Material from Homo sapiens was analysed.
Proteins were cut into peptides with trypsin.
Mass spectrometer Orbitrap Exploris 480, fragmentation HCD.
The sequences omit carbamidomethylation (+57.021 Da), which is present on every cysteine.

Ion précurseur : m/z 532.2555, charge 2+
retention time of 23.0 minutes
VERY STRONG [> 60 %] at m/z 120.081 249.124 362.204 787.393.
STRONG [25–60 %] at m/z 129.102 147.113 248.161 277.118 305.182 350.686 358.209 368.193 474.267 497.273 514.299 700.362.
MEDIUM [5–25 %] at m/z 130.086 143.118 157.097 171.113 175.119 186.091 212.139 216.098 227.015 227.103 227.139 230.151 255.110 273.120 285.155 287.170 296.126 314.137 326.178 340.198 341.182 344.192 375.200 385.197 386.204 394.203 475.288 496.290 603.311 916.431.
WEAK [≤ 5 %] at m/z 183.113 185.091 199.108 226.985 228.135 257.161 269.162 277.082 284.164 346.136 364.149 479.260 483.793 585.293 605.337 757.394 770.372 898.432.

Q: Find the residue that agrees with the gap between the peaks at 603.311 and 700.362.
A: Delta = 97.051; match: proline (P) (residue mass 97.053).

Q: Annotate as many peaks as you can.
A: y1 175.119; y3 375.200; y4 474.267; y5 603.311; y6 700.362; y6²⁺ 350.686; y7 787.393; y7²⁺ 394.203; y8 916.431; b2 277.118; b3 364.149; y5-H2O 585.293; y7-NH3 770.372; y7-H2O²⁺ 385.197; y8-H2O 898.432; b3-H2O 346.136; a2 249.124; int. VA-CO 143.118; int. SP-CO 157.097; int. VA 171.113; int. SP 185.091; int. PE-CO 199.108; int. PE 227.103; int. ESP-H2O 296.126; int. ESP 314.137; immonium F 120.081

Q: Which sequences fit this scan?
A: FESPEVAER
ID confidence: very high

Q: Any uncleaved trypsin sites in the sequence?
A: No, none.

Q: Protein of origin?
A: Heterogeneous nuclear ribonucleoprotein M (HNRNPM, P52272), residues 699 to 707.